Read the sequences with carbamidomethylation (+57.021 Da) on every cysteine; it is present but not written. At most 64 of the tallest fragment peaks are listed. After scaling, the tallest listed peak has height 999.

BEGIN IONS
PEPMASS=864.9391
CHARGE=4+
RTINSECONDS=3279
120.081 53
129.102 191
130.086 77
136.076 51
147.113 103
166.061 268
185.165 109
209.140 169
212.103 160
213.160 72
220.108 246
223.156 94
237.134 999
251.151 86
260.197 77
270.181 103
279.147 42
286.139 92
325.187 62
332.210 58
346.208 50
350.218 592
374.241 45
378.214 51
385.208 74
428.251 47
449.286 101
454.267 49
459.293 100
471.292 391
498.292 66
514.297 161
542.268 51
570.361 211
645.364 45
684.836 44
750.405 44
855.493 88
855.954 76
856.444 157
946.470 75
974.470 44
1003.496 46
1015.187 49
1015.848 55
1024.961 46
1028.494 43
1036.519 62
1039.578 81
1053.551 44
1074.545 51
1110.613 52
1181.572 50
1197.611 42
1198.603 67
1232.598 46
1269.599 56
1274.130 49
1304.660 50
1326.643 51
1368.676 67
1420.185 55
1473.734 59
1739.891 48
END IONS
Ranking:
* VHLVGIDIFTGKKYEDICPSTHNM[Oxidation]DVPNIK, 90%
Elemental formula: C153H242N40O47S2; Calculated monoisotopic mass: 3455.7217 Da; Mass error: +1.6 ppm; Bonds covered: 13 of 29; Residues whose order the peaks leave open: V1-H2, G5-T10, G11-K13, Y14-C18, P19-T21, N23-D25
Marked peaks:
120.08: immonium F
129.10: y1-H2O
130.09: y1-NH3
136.08: immonium Y
147.11: y1
185.17: internal-LV-CO
209.14: a2
212.10: internal-PN
213.16: internal-LV
223.16: internal-HL-CO
237.13: b2
251.15: internal-HL
260.20: y2
270.18: internal-LVG
286.14: internal-GID
325.19: internal-PNI
332.21: b3-H2O
350.22: b3
374.24: y3
385.21: internal-VGID
449.29: b4
454.27: y4-NH3
471.29: y4
542.27: y9^2
570.36: y5
684.84: y12^2
946.47: y8
1003.50: y26^3
1024.96: y17^2
1028.49: b27^3
1036.52: y27^3
1181.57: y20^2
1304.66: b23-NH3^2
1368.68: y12

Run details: Taxonomy: Homo sapiens. Sample details: clinical group: histologically normal; time: fetal; material: ovary; extract: basic reversed-phase peptide fractionation; method: basic reversed-phase fractionation, LTQ Orbitrap Elite; fraction: 02. Protease: trypsin. Fragmentation was carried out by HCD.